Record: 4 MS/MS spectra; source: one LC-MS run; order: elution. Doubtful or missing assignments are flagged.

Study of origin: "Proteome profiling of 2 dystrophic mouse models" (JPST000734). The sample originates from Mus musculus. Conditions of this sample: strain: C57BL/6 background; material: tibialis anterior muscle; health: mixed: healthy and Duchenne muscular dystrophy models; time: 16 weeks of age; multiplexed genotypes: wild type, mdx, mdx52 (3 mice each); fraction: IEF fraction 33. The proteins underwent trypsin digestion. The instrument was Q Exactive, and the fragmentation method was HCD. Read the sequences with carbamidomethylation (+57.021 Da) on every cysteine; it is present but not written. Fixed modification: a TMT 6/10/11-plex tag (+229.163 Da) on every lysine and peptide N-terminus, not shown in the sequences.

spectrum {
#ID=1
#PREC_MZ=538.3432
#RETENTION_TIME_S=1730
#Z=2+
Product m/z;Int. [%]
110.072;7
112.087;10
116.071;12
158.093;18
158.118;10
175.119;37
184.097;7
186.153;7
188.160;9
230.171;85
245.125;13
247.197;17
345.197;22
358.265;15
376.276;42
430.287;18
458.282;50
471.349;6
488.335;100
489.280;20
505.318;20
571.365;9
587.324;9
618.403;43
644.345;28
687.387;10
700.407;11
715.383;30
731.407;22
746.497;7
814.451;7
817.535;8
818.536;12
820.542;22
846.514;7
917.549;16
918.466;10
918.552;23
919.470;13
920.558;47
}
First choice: no peptide assigned
Seems to contain ions of: DLEGAVSR, 2+, precursor 538.30. Ions: y1 175.119, b2 458.282, y5 489.280, b3 587.324, b4 644.345, b5 715.383, y7 731.407, b6 814.451

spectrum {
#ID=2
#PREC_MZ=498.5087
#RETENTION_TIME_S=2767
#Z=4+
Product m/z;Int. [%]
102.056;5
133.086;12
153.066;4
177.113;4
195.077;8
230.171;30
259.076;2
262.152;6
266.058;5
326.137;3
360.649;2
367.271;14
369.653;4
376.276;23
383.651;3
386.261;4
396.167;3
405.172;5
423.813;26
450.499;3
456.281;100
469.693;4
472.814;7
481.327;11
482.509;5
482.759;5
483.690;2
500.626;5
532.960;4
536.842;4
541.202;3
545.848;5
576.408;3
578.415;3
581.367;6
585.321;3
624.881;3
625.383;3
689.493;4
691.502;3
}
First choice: unassigned

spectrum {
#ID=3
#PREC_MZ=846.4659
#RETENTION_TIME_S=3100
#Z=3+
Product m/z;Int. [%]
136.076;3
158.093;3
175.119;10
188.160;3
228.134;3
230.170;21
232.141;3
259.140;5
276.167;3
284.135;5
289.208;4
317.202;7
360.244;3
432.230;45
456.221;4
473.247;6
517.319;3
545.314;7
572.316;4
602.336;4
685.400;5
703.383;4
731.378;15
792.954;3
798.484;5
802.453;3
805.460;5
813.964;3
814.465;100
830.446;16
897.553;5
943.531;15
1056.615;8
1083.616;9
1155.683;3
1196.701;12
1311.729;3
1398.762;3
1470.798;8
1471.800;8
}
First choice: no peptide assigned

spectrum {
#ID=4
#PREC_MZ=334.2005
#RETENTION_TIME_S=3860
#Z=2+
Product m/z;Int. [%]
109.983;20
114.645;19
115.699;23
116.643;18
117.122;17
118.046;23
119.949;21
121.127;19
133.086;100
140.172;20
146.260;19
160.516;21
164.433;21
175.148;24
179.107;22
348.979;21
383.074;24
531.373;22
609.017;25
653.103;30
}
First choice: unidentified